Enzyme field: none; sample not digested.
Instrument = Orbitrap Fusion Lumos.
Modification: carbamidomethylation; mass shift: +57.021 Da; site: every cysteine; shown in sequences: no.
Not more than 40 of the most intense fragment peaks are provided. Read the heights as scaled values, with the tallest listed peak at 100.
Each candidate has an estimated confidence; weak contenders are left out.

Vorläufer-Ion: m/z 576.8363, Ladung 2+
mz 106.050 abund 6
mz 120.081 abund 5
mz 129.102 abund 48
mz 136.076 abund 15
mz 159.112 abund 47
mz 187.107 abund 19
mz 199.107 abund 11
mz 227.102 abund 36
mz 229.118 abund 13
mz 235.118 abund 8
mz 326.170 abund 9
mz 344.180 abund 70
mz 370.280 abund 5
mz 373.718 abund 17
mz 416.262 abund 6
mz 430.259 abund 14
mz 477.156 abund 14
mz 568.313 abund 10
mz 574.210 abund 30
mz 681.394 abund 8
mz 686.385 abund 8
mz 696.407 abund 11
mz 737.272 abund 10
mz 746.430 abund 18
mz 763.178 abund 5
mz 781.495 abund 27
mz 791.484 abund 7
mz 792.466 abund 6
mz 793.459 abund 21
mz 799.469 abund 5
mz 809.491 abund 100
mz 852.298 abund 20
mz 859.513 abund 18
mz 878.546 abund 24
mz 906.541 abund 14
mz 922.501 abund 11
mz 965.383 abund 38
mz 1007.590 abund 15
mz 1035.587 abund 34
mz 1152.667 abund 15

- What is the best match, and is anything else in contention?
  KLKYYIPEV
Est. probability: 99%

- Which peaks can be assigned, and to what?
  136.076 is Y immonium, 229.118 is y2-H2O, 326.170 is y3-H2O, 344.180 is y3, 370.280 is b3, 568.313 is int LKYY, 696.407 is b5, 781.495 is a6, 791.484 is b6-H2O, 792.466 is b6-NH3, 809.491 is b6, 878.546 is a7, 906.541 is b7, 1007.590 is a8, 1035.587 is b8, 1152.667 is precursor

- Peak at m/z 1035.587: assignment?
  m/z 1035.587 is due to b8, that is, the first 8 residues (KLKYYIPE), charge 1+.

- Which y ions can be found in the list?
  y3.

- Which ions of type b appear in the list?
  b3, b5, b6, b7 and b8.